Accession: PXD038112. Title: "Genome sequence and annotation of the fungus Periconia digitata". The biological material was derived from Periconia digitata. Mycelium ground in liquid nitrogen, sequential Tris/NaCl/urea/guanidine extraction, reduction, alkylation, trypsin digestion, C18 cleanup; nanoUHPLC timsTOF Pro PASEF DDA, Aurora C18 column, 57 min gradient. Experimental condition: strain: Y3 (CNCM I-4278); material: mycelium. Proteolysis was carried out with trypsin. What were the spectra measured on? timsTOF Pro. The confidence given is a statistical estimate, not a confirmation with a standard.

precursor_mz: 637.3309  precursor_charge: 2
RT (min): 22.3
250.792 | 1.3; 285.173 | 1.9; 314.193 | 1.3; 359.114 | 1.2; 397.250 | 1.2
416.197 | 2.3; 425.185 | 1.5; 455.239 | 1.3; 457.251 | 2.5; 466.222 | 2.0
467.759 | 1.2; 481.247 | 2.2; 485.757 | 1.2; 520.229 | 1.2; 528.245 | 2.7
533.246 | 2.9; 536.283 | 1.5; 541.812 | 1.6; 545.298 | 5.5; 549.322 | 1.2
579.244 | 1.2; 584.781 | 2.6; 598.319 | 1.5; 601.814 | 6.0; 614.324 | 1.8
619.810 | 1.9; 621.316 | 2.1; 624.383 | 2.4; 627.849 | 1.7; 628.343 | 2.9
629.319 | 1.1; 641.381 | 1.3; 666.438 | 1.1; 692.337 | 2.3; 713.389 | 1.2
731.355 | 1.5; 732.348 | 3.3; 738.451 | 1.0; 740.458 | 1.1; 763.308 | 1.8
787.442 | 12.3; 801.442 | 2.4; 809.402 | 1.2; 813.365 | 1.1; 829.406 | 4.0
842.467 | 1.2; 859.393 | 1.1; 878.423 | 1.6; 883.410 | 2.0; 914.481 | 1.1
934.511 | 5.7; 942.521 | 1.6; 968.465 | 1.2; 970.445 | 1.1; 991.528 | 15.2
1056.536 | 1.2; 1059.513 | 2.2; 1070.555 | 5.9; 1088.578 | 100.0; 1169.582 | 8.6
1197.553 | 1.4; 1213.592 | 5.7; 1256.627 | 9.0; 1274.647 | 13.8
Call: ANPGFYNIHLK
Assignment confidence: almost certain, 99%
Modifications: none
Formula: C60H88N16O15
Bonds covered: 7 of 10
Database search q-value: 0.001
Protein's organism: Periconia digitata
Peaks accounted for:
- y3, 397.250
- y7^2, 467.759
- y9-NH3^2, 536.283
- y10^2, 601.814
- y5, 624.383
- internal PGFYNI, 692.337
- y6, 787.442
- b8-H2O, 859.393
- y7, 934.511
- y8, 991.528
- y9, 1088.578